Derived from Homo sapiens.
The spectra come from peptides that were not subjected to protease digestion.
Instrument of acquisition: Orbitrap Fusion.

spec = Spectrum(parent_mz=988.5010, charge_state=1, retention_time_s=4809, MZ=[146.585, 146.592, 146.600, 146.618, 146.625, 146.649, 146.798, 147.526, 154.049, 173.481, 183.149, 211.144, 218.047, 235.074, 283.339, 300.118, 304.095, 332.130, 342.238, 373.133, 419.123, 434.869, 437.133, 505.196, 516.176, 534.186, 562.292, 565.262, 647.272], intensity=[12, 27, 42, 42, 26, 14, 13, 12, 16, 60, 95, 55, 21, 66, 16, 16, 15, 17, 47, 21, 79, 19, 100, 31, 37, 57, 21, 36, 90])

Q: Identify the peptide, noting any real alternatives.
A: SM(+15.99)SDPIPII (prob. 99%)

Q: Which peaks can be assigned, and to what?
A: 437.133 -> b4 | 183.149 -> int. PI-CO | 647.272 -> b6 | 419.123 -> b4-H2O | 235.074 -> b2 | 534.186 -> b5 | 211.144 -> int. PI | 342.238 -> y3 | 516.176 -> b5-H2O | 373.133 -> b4-CH4SO | 300.118 -> int. SDP

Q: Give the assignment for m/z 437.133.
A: The ion b4 gives the peak at m/z 437.133; it corresponds to the first 4 residues (SMSD), charge 1+.

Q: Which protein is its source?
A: Unconventional myosin-X (MYO10, Q9HD67), residues 1581 to 1589.